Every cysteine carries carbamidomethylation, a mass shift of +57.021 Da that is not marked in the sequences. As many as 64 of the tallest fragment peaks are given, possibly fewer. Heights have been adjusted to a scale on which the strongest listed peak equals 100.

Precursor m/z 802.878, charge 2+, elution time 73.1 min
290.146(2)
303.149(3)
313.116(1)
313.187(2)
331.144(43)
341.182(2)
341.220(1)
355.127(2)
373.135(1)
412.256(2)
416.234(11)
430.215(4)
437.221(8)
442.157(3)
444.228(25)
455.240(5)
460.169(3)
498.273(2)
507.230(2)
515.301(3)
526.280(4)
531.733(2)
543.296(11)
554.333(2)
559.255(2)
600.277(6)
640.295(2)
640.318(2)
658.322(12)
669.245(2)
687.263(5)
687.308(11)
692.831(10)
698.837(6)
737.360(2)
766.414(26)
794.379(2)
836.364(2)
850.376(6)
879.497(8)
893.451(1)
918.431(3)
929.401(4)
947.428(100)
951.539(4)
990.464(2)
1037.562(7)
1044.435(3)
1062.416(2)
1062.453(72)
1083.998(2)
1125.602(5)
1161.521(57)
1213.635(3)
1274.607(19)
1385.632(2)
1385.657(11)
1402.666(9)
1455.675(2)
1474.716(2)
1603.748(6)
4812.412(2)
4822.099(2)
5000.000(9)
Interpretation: MAQIVDPYSYFDR (99%)
PTMs: none | Share of listed intensity explained: 73% | Cleavages seen: 10 of 12 | Neutral mass: 1603.741 Da | Order not fixed by the main ion series: Y10-F11, D12-R13
Explained peaks: 947.428: y7, 1062.453: y8, 1161.521: y9, 331.144: b3, 444.228: b4, 1274.607: y10, 658.322: b6, 416.234: a4, 687.308: y5, 543.296: b5, 692.831: y11-H2O(2+), 1402.666: y11, 600.277: y4, 850.376: y6, 1044.435: y8-H2O, 515.301: a5, 303.149: a3, 918.431: b8, 412.256: int AQIV, 313.187: int AQI, 290.146: y2, 531.733: y8(2+), 737.360: y12(2+), 1385.632: y11-NH3, 640.318: b6-H2O, 341.220: int QIV

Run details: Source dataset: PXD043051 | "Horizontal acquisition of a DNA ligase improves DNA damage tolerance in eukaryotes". Material from Adineta vaga was analysed. Sample details: material: whole animal soluble protein extract. The proteins underwent trypsin digestion. Spectra were acquired on timsTOF Pro.